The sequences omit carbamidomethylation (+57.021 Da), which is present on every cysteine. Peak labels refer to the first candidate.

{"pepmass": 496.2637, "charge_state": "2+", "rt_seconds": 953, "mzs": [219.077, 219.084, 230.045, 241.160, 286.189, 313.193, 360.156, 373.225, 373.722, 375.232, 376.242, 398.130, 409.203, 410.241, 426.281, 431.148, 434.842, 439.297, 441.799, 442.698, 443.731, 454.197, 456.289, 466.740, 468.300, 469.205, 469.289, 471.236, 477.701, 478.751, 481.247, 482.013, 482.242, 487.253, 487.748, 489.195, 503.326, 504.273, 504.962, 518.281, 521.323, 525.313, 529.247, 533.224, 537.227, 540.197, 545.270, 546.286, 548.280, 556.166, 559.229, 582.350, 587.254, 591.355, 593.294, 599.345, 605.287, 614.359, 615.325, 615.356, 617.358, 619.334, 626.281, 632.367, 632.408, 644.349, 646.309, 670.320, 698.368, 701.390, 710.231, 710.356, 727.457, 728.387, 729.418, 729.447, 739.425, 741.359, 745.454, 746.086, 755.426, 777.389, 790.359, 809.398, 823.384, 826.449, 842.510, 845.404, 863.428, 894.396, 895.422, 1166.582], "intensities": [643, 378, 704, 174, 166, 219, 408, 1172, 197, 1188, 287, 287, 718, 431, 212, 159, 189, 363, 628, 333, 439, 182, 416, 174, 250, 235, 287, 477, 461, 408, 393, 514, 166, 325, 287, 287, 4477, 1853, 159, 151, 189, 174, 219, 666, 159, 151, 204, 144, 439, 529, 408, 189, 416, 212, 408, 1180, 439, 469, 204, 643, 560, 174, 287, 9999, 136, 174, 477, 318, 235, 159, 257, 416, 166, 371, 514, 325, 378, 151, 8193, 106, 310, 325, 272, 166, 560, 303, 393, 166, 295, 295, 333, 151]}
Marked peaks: [(503.326, "y4"), (632.367, "y5"), (745.454, "y6"), (373.225, "y6^2"), (360.156, "b3"), (489.195, "b4"), (845.404, "b7"), (286.189, "y2-17"), (614.359, "y5-18"), (219.077, "a2"), (487.253, "precursor-18^2"), (487.748, "precursor-17^2")]
Proposed peptides:
1. DMLESIRK (probable, 90%)
Modified residues: none | Molecular formula: C41H74N12O14S | Calculated mass: 990.5168 Da | Bond coverage: 4 of 7 | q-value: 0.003 | Residues whose order the peaks leave open: D1-M2, S5-R7

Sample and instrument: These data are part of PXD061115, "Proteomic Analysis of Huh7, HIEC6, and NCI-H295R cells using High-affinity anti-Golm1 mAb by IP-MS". The sample was prepared from Homo sapiens. Conditions of this sample: strain: HIEC-6; treatment: anti-Golm1 (GP73) antibody pull-down; extract: immunoprecipitation. enzyme=trypsin. The data come from Bruker Daltonics timsTOF series.